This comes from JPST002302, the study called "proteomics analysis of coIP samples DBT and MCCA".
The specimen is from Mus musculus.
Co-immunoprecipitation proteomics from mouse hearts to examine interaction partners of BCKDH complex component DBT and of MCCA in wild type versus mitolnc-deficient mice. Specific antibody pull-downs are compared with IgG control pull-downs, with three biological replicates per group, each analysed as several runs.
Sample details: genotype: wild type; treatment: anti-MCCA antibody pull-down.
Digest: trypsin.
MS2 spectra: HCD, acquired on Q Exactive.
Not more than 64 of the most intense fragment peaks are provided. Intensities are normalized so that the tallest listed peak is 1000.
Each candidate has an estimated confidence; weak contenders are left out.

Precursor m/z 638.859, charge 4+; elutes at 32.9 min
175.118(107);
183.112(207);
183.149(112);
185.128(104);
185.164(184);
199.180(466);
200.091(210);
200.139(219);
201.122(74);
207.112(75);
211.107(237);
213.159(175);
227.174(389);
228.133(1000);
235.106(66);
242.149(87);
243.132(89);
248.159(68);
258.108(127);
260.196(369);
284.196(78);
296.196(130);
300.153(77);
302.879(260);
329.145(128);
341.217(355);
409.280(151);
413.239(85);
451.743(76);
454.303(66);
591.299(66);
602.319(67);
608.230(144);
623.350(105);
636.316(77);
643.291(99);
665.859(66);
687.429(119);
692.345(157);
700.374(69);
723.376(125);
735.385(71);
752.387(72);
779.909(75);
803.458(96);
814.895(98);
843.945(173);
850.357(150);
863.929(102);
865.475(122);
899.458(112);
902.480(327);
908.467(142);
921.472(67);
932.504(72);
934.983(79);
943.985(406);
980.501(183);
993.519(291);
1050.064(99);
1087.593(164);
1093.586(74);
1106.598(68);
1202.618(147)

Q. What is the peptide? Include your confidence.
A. LNIIIVAEGAIDKN(deam)GKPITSEDIK
Estimated probability: 98%
Other candidates: none close

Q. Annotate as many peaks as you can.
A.
228.133: b(2)
199.180: int. II-CO
943.985: y(18)++
227.174: int. II
260.196: y(2)
341.217: b(3)
902.480: y(8)
993.519: y(19)++
211.107: b(2)-NH3
200.139: a(2)
185.164: int. IV-CO
213.159: int. IV
843.945: y(16)++
1087.593: y(10)
692.345: y(6)
1202.618: y(11)
908.467: y(17)++
329.145: int. AEGA
258.108: int. AEG
723.376: y(13)++
899.458: y(17)-H2O++
185.128: int. AI
643.291: int. PITSED
1050.064: y(20)++
242.149: int. GAI
413.239: int. IVAE
934.983: y(18)-H2O++
284.196: int. IVA
300.153: int. VAE
451.743: y(8)++
779.909: y(14)++
700.374: y(20)+++
1106.598: y(21)++
591.299: y(5)
454.303: b(4)
665.859: y(12)++

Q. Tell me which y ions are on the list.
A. y2, y5, y6, y8, y10, y11, y12, y13, y14, y16, y17, y18, y19, y20 and y21.

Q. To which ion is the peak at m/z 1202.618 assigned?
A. m/z 1202.618 represents y(11), namely the last 11 residues (NGKPITSEDIK), charge 1+.

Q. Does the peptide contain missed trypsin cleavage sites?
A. Yes, 1: after K13.

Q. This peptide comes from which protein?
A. ATP-dependent 6-phosphofructokinase, muscle type (Pfkm, P47857), residues 257 to 280.